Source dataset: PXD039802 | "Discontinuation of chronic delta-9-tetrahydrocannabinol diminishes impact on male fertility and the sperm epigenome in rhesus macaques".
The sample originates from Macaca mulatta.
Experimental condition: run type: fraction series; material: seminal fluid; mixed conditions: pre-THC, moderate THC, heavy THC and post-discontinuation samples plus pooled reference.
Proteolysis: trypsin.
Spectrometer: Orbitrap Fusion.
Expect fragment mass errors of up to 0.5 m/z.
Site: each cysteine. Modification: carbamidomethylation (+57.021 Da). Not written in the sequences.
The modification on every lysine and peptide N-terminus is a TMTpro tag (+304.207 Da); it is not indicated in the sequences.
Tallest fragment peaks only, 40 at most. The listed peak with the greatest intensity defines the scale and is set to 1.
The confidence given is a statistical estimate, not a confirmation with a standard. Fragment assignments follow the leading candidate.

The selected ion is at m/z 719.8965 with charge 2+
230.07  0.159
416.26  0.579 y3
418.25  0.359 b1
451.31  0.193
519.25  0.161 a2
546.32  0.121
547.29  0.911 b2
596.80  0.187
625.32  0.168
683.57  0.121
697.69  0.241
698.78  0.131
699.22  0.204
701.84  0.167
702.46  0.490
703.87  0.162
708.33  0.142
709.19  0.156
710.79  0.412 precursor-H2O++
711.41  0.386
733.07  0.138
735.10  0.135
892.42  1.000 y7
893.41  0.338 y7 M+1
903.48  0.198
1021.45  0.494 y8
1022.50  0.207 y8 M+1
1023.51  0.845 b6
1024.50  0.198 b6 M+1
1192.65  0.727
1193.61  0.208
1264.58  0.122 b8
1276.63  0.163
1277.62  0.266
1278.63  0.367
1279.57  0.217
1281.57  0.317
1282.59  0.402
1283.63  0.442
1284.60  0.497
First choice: LEPYTDQLR
Probability: 0.95
Modified residues: only the fixed ones | Elemental formula: C58[13C]7H104N14[15N]2O20 | Monoisotopic mass: 1437.7788 Da | Precursor mass error: -0.3 ppm | Explained intensity: 44% | Cleavages seen: 4 of 8 | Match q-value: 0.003 | Precursor neutral mass: 1437.778 Da